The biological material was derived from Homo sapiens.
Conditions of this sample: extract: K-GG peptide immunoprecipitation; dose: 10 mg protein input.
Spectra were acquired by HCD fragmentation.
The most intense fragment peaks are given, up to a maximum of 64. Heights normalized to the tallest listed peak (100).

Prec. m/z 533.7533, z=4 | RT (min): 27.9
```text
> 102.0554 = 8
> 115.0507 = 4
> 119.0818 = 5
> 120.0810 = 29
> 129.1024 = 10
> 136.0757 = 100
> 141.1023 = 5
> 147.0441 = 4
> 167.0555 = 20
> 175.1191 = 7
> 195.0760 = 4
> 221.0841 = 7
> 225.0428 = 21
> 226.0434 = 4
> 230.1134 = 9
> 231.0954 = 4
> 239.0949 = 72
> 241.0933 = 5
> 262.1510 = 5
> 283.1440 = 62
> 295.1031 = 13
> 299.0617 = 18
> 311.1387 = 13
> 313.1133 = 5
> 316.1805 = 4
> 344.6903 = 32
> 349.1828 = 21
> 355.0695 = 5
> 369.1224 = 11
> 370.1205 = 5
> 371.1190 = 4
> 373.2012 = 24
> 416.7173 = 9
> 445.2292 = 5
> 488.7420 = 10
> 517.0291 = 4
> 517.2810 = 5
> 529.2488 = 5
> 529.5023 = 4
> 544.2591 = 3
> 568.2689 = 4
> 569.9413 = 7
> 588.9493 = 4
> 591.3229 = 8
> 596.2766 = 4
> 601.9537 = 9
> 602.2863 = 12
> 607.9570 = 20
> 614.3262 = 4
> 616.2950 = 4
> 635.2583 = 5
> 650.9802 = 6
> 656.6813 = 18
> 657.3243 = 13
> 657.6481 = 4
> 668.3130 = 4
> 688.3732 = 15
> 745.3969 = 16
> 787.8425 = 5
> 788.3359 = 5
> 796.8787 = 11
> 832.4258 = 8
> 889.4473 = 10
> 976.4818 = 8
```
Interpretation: YFTQKEETESGSGPKSSRN
Match confidence: firm
Modified residues: none
Calculated mass: 2130.9818 Da
Bonds covered: 9 of 18
Protein match: Neuronal acetylcholine receptor subunit alpha-5 (CHRNA5, P30532)
Position in protein: 373-391
Taxon: Homo sapiens
Order not fixed by the main ion series: Y1-F2, T3-Q4, K5-E6, E7-E9, K15-N19
Fragment assignments: 136.0757 Y immonium, 283.1440 a2, 344.6903 y6^2+, 120.0810 F immonium, 373.2012 y7^2+, 607.9570 y17^3+, 745.3969 y7, 688.3732 y6, 311.1387 b2, 796.8787 y15^2+, 488.7420 y10^2+, 889.4473 y9, 230.1134 TQ internal, 416.7173 y8^2+, 976.4818 y10, 591.3229 y5, 102.0554 E immonium, 832.4258 y8, 445.2292 y9^2+, 529.2488 p-H2O^4+, 529.5023 p-H2O^4+ M+1, 668.3130 y13^2+, 115.0507 y1-H2O, 231.0954 ET internal, 544.2591 y11-H2O^2+